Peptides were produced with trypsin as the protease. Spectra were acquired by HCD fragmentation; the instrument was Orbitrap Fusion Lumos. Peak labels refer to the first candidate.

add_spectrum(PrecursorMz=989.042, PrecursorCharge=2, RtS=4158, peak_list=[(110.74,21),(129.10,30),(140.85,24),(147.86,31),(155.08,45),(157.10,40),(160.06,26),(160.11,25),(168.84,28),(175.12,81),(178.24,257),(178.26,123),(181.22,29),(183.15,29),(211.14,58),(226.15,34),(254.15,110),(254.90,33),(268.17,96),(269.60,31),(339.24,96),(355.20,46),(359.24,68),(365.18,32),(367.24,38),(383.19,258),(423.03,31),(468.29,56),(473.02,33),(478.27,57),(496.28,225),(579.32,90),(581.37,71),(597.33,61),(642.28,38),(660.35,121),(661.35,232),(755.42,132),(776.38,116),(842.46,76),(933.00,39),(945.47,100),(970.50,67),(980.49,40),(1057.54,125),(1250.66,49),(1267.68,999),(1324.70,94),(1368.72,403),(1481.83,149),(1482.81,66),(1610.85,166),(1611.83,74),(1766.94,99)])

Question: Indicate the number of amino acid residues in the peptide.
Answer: It contains 19 residues.

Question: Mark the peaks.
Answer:
| m/z | ion |
|---|---|
| 175.12 | y1 |
| 755.42 | y7 |
| 842.46 | y8 |
| 970.50 | y9 |
| 1057.54 | y10 |
| 1267.68 | y12 |
| 1368.72 | y13 |
| 1481.83 | y14 |
| 1610.85 | y15 |
| 1766.94 | y17 |
| 211.14 | b2 |
| 268.17 | b3 |
| 367.24 | b4 |
| 496.28 | b5 |
| 1250.66 | y12-NH3 |
| 478.27 | b5-H2O |
| 183.15 | a2 |
| 339.24 | a4 |
| 129.10 | internal GV-CO |
| 155.08 | internal PG |
| 157.10 | internal GV |
| 254.15 | internal PGV |
| 383.19 | internal PGVE |
| 597.33 | internal PGVEIT |

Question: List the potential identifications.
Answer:
1) IPGVEITPLSQSPQAVNAR (prob. 99%)